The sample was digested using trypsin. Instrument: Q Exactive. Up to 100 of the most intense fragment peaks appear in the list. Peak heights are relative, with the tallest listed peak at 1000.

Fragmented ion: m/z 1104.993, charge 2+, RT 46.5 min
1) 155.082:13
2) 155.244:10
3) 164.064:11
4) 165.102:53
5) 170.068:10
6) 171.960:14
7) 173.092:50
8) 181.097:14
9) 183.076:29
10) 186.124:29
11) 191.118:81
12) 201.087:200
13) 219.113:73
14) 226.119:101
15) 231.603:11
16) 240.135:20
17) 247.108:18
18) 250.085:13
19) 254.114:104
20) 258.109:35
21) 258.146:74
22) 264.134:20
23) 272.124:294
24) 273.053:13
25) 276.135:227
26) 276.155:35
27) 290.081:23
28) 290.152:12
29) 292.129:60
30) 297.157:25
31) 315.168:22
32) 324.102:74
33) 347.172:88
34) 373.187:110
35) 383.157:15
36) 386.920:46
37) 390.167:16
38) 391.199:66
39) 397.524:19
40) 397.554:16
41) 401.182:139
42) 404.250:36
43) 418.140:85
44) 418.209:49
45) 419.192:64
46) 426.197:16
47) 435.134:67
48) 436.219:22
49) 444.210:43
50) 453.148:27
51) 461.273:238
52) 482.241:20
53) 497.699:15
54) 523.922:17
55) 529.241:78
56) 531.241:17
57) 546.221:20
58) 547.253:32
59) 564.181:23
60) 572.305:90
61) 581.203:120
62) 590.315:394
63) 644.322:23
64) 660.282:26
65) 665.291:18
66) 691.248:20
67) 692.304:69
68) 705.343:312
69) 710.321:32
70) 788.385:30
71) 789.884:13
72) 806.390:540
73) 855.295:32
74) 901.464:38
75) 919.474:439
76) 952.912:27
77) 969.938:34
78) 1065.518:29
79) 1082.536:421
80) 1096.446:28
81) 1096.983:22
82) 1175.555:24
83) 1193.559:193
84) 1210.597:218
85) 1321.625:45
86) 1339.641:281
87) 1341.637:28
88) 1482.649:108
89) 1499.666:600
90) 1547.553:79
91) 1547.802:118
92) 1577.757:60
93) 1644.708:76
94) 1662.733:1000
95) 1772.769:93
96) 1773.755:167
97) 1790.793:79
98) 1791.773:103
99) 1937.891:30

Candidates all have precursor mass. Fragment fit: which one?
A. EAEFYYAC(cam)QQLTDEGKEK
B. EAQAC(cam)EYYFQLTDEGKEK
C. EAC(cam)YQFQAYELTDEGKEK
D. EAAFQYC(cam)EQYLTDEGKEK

D, sequence EAAFQYC(cam)EQYLTDEGKEK. The number of matched b and y ions is 8 for A, 8 for B, 8 for C and 18 for D.

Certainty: 99%
Ion assignments: a2 at 173.092 | b2-H2O at 183.076 | int(GK) at 186.124 | int(AF-CO) at 191.118 | b2 at 201.087 | int(AF) at 219.113 | b3-H2O at 254.114 | int(EQ) at 258.109 | y2-H2O at 258.146 | int(QY-CO) at 264.134 | b3 at 272.124 | int(FQ) at 276.135 | y2 at 276.155 | int(C(cam)E) at 290.081 | int(AAF) at 290.152 | int(QY) at 292.129 | int(EGK-H2O) at 297.157 | int(EGK) at 315.168 | int(YC(cam)) at 324.102 | int(AFQ) at 347.172 | a4 at 391.199 | b4-H2O at 401.182 | y3 at 404.250 | int(C(cam)EQ) at 418.140 | int(AAFQ) at 418.209 | b4 at 419.192 | int(YC(cam)E-H2O) at 435.134 | int(EGKE) at 444.210 | int(YC(cam)E) at 453.148 | y4 at 461.273 | b5-H2O at 529.241 | b5 at 547.253 | y5-H2O at 572.305 | int(QYC(cam)E) at 581.203 | y5 at 590.315 | b6-H2O at 692.304 | y6 at 705.343 | b6 at 710.321 | y7-H2O at 788.385 | y7 at 806.390 | y8-H2O at 901.464 | y8 at 919.474 | y9-NH3 at 1065.518 | y9 at 1082.536 | y10-NH3 at 1193.559 | y10 at 1210.597 | y11-H2O at 1321.625 | y11 at 1339.641 | y12-NH3 at 1482.649 | y12 at 1499.666 | y13 at 1662.733 | y14-H2O at 1772.769 | y14-NH3 at 1773.755 | y14 at 1790.793